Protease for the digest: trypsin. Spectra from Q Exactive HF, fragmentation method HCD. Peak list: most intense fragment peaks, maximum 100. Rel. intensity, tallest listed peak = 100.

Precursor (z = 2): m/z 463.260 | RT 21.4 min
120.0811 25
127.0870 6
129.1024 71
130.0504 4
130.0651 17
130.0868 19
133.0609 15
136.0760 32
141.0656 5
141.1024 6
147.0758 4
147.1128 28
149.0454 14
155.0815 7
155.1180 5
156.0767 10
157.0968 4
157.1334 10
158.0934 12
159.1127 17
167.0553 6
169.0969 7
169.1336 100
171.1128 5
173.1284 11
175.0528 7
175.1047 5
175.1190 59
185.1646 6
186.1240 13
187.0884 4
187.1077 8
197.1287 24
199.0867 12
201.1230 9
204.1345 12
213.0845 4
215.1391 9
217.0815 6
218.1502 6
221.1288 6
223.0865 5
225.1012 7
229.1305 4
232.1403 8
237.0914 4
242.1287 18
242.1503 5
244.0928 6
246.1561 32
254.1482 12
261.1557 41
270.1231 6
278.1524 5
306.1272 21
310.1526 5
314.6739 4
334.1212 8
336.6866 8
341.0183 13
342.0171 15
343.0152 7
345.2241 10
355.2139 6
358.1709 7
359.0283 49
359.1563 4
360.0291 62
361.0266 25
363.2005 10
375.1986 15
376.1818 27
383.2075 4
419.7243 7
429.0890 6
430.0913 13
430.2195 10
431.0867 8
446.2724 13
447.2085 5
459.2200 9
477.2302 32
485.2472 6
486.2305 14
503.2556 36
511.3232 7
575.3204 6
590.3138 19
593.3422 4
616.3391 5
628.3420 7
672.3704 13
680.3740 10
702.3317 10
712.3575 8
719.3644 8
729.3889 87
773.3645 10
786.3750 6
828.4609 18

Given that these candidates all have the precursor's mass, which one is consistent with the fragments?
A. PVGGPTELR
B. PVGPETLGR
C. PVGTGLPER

Choice B (PVGPETLGR).

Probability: 0.99
Annotation: 158.0934 = y1-NH3+, 169.1336 = a2+, 175.1190 = y1+, 197.1287 = b2+, 232.1403 = y2+, 254.1482 = b3+, 336.6866 = y6++, 345.2241 = y3+, 446.2724 = y4+, 575.3204 = y5+, 672.3704 = y6+, 712.3575 = y7-NH3+, 729.3889 = y7+, 828.4609 = y8+